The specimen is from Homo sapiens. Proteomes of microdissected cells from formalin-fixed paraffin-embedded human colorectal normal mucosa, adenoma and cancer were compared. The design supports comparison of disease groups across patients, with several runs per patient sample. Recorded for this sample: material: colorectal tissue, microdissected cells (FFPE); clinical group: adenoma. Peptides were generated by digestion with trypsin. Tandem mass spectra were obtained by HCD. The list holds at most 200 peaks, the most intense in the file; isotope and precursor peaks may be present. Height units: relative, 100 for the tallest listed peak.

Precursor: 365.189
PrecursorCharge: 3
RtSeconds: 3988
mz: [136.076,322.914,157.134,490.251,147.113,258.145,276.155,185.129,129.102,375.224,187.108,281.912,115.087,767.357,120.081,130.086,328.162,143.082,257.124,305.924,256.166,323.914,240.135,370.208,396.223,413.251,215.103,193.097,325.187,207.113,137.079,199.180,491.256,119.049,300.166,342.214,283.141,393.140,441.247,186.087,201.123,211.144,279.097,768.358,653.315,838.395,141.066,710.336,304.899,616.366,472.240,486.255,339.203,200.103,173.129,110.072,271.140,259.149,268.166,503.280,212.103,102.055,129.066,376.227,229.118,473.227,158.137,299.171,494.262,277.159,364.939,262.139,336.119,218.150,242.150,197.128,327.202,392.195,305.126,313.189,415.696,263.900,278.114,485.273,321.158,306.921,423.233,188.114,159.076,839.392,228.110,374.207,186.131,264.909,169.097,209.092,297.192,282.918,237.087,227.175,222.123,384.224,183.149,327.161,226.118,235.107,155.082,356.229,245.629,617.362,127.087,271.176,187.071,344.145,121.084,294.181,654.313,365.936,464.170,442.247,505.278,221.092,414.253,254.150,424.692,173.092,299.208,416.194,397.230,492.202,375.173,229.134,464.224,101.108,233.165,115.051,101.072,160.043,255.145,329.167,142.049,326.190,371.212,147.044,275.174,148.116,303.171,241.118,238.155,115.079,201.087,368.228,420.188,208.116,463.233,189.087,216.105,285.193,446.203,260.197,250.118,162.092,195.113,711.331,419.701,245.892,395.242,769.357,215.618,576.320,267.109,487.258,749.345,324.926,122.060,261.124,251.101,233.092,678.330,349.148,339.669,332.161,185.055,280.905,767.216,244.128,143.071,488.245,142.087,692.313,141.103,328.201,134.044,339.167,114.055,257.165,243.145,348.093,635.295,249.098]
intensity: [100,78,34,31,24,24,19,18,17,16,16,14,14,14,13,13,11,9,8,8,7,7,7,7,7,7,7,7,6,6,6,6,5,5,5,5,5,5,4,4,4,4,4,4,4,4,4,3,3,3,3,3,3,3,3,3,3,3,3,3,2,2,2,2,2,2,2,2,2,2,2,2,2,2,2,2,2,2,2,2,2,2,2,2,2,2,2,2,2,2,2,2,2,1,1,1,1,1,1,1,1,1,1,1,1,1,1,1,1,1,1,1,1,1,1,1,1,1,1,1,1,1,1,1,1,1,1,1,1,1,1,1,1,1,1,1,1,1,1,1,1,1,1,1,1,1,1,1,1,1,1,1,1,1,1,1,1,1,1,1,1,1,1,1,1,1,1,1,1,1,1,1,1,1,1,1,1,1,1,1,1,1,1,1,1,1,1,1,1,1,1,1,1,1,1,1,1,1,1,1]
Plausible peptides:
1) ALAAGGYDVEK	very high, 99%
Calculated mass: 1092.5451 Da | Protein: Histone H1.5 (H1-5, P16401) | Residues: 68-78 | Measured neutral mass: 1092.545 Da
Ions assigned: 101.072 is internal-AG-28; 101.108 is imm(K); 102.055 is imm(E); 115.051 is internal-GG; 115.087 is internal-AA-28; 129.066 is internal-AG; 129.102 is y1-18; 130.086 is y1-17; 136.076 is imm(Y); 137.079 is imm(Y) isotope; 143.082 is internal-AA; 147.113 is y1; 148.116 is y1 isotope; 157.134 is a2; 158.137 is a2 isotope; 185.129 is b2; 186.087 is internal-AGG; 186.131 is b2 isotope; 187.108 is internal-DV-28; 188.114 is y3^2; 193.097 is internal-GY-28; 200.103 is internal-AAG; 201.123 is internal-VE-28; 215.103 is internal-DV; 216.105 is internal-DV isotope; 221.092 is internal-GY; 229.118 is internal-VE; 238.155 is b3-18; 245.629 is y4^2; 251.101 is internal-YD-28; 256.166 is b3; 257.124 is internal-AAGG; 258.145 is y2-18; 259.149 is y2-18 isotope; 276.155 is y2; 277.159 is y2 isotope; 278.114 is internal-GGY; 279.097 is internal-YD; 299.208 is a4; 313.189 is internal-LAAG; 327.161 is y5^2; 327.202 is b4; 336.119 is internal-GYD; 344.145 is internal-DVE; 349.148 is internal-AGGY; 356.229 is a5; 375.173 is y7-18^2; 375.224 is y3; 376.227 is y3 isotope; 384.224 is b5; 393.140 is internal-GGYD; 413.251 is a6; 414.253 is a6 isotope; 419.701 is y8^2; 423.233 is b6-18; 441.247 is b6; 442.247 is b6 isotope; 472.240 is y4-18; 473.227 is y4-17; 490.251 is y4; 491.256 is y4 isotope; 653.315 is y5; 654.313 is y5 isotope; 710.336 is y6; 749.345 is y7-18; 767.357 is y7; 768.358 is y7 isotope; 769.357 is y7 2nd isotope; 838.395 is y8; 839.392 is y8 isotope